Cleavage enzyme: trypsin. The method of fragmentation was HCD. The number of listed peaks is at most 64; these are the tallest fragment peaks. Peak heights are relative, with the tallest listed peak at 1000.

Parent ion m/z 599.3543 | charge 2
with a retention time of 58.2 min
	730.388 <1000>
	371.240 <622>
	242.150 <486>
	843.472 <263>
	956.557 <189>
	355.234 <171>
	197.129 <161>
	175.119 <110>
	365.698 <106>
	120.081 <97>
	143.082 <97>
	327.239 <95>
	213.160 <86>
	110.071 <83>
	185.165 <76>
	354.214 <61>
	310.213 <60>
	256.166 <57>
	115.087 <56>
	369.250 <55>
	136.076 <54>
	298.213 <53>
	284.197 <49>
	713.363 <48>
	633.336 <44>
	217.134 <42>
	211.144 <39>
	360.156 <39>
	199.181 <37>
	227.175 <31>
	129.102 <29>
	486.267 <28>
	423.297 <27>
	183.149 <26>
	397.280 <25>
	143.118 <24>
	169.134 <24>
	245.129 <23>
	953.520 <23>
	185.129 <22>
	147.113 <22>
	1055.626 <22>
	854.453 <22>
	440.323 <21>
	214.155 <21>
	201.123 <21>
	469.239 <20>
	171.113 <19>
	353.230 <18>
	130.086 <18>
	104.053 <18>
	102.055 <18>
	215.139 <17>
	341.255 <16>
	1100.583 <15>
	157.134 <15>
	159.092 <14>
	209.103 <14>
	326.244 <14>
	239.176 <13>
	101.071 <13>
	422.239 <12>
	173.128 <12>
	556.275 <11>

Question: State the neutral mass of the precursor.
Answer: Computed: 1196.694 Da. Method: (m/z − 1.00728) × 2.

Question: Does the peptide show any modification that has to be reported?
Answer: Negative.

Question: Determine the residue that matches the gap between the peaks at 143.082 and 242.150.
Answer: The residue mass of valine (V) is 99.068, which matches the gap of 99.068.

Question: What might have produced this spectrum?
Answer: AAVLLPFDPVR (prob. 0.99)

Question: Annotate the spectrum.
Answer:
  730.388 y6
  371.240 y3
  242.150 b3
  843.472 y7
  956.557 y8
  355.234 b4
  197.129 int(PV)
  175.119 y1
  365.698 y6++
  120.081 F immonium
  143.082 b2
  327.239 a4
  213.160 int(VL)
  185.165 int(VL-CO)
  354.214 y3-NH3
  115.087 a2
  284.197 int(AVL)
  713.363 y6-NH3
  633.336 y5
  217.134 int(PF-CO)
  211.144 int(LP)
  360.156 int(PFD)
  199.181 int(LL-CO)
  227.175 int(LL)
  486.267 y4
  423.297 int(VLLP)
  183.149 int(LP-CO)
  397.280 int(AVLL)
  143.118 int(AV-CO)
  169.134 int(PV-CO)
  245.129 int(PF)
  1055.626 y9
  214.155 a3
  469.239 y4-NH3
  171.113 int(AV)
  353.230 y3-H2O
  326.244 int(VLL)
  422.239 y7++
  556.275 int(PFDPV)

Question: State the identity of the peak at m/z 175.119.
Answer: Ion y1 is the peak at m/z 175.119: the last residue (R), charge 1+.

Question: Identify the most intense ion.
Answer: What appears at m/z 730.388 is y6, namely the last 6 residues (PFDPVR), charge 1+.

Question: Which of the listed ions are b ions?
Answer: b2, b3 and b4.